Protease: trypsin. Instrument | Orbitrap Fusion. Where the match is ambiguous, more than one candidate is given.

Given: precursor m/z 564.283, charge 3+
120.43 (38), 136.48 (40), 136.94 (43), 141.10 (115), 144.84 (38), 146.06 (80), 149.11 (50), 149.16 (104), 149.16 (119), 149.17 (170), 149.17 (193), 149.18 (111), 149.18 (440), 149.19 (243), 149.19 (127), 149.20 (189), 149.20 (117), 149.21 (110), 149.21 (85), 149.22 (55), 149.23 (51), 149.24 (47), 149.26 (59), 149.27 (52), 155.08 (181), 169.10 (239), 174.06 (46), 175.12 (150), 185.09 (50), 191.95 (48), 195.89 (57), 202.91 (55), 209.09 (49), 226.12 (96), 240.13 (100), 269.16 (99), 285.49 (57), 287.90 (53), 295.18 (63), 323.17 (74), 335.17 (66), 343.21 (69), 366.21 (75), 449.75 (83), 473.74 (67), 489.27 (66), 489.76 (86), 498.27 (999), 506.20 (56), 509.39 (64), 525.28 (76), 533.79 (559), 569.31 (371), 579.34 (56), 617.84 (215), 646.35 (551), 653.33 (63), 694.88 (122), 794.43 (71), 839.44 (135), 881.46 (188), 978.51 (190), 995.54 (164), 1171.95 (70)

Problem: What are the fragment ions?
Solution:
* 175.12 = y1
* 343.21 = y3
* 449.75 = y9(2+)
* 995.54 = y10
* 498.27 = y10(2+)
* 533.79 = y11(2+)
* 569.31 = y12(2+)
* 617.84 = y13(2+)
* 646.35 = y14(2+)
* 694.88 = y15(2+)
* 174.06 = b1
* 579.34 = y5-NH3
* 794.43 = y8-NH3
* 881.46 = y9-NH3
* 978.51 = y10-NH3
* 489.27 = y10-H2O(2+)
* 489.76 = y10-NH3(2+)
* 525.28 = y11-NH3(2+)
* 146.06 = a1
* 141.10 = PA-CO internal
* 155.08 = PG internal
* 169.10 = PA internal
* 185.09 = PS internal
* 226.12 = GPA internal
* 240.13 = PAA internal
* 323.17 = PGPA internal

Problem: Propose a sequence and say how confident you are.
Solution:
1. [Acetyl]-MEPGPAAPSSGAPRPAR | firm